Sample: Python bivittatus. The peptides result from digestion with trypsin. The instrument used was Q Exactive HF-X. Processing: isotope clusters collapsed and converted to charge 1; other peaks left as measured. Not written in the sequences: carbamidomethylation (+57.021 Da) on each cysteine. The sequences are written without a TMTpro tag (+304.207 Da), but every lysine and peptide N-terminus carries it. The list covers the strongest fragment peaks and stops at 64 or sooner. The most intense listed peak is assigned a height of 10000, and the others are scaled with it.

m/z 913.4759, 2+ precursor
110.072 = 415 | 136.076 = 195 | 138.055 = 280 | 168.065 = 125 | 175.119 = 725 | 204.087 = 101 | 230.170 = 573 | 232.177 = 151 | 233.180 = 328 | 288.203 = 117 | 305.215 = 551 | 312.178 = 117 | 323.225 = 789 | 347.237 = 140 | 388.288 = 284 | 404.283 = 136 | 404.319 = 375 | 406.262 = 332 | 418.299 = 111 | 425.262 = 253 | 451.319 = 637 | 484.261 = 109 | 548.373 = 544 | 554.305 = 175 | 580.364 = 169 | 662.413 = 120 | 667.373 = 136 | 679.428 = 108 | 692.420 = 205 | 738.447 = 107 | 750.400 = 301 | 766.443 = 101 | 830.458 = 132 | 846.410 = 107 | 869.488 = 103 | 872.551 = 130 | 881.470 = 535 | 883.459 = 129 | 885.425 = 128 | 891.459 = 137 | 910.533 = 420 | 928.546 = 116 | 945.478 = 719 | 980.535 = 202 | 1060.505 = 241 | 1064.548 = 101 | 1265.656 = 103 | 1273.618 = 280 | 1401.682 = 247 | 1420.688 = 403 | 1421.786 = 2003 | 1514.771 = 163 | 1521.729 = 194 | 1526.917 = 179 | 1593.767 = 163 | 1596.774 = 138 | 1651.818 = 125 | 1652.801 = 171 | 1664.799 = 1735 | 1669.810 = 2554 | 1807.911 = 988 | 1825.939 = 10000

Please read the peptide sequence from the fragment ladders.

The neutral mass is 1824.937 Da for the 2+ precursor at m/z 913.4759.

y ions: C-terminus first, starting mass water plus a proton (19.018):
y1 175.119: +156.101 = R
y2 312.178: +137.059 = H
y3 425.262: +113.084 = L/I
y4 554.305: +129.043 = E
y6 846.410: +292.105 = possibly E + Y (order not shown)
y7 945.478: +99.068 = V
y8 1060.505: +115.027 = D
y10 1273.618: +213.113 = possibly G + R, or N + V (order not shown)
y11 1420.688: +147.070 = F
From the last y ion to the intact peptide (MH+): 405.26 = T with the terminal +304.21

b-ion ladder, read starting at the N-terminus, from a single proton (1.007):
b1 406.262: +405.255 = T with the terminal +304.21
b3 667.373: +261.111 = possibly F + N (order not shown)
b4 766.443: +99.070 = V
b5 881.470: +115.027 = D
b6 980.535: +99.065 = V
b? 1401.682: +421.147 = an unread stretch
b? 1514.771: +113.089 = L/I
b? 1651.818: +137.047 = H
Difference between MH+ less water and the last b ion: 156.12 = R

Joining the ladders at b 667.373 and y 1273.618: 114.04 = N

So far the sequence reads TFNVDV{292.105}ELHR, with masses in place of the unread parts. L stands for leucine or isoleucine, which have the same mass.

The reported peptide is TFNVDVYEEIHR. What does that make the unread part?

292.105: YE, 292.106 by calculation
Whole peptide: calculated 1824.933 Da, measured 1824.937.

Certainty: 99%
Peak assignments: 110.072 immonium H | 136.076 immonium Y | 175.119 y1 | 305.215 intact tag | 312.178 y2 | 406.262 b1 | 425.262 y3 | 554.305 y4 | 667.373 b3 | 738.447 a4 | 766.443 b4 | 846.410 y6 | 881.470 b5 | 945.478 y7 | 980.535 b6 | 1060.505 y8 | 1273.618 y10 | 1401.682 b9 | 1420.688 y11 | 1514.771 b10 | 1651.818 b11 | 1825.939 precursor